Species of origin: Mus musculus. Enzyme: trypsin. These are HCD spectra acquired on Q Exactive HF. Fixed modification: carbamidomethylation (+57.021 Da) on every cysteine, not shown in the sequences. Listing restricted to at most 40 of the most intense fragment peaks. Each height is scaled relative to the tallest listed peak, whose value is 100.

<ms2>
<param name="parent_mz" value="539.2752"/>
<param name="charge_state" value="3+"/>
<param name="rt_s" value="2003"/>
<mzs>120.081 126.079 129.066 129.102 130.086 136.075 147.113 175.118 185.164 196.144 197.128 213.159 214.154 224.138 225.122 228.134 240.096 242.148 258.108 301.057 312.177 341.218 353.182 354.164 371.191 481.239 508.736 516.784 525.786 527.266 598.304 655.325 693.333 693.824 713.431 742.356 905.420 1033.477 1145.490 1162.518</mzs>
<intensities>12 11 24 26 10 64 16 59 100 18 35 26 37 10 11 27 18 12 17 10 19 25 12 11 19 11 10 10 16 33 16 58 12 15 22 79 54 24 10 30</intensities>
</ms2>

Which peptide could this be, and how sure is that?
IVQIEQYSGASQHR
Confidence in the match: secure

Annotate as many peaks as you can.
m/z 175.118: y1
m/z 312.177: y2
m/z 527.266: y4
m/z 598.304: y5
m/z 655.325: y6
m/z 742.356: y7
m/z 905.420: y8
m/z 1033.477: y9
m/z 1162.518: y10
m/z 213.159: b2
m/z 341.218: b3
m/z 1145.490: y10-NH3
m/z 693.333: y12-H2O^2+
m/z 693.824: y12-NH3^2+
m/z 185.164: a2
m/z 129.066: int. GA
m/z 214.154: int. QI-CO
m/z 228.134: int. VQ
m/z 240.096: int. EQ-H2O
m/z 242.148: int. QI
m/z 258.108: int. EQ
m/z 353.182: int. QIE-H2O
m/z 371.191: int. QIE
m/z 136.075: imm. Y

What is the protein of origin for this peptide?
Intermembrane lipid transfer protein VPS13B (Vps13b, Q80TY5), residues 1779 to 1792.

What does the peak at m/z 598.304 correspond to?
m/z 598.304 is assigned as y5, that is, the last 5 residues (ASQHR), charge 1+.

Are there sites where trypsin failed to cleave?
Missed sites: 0.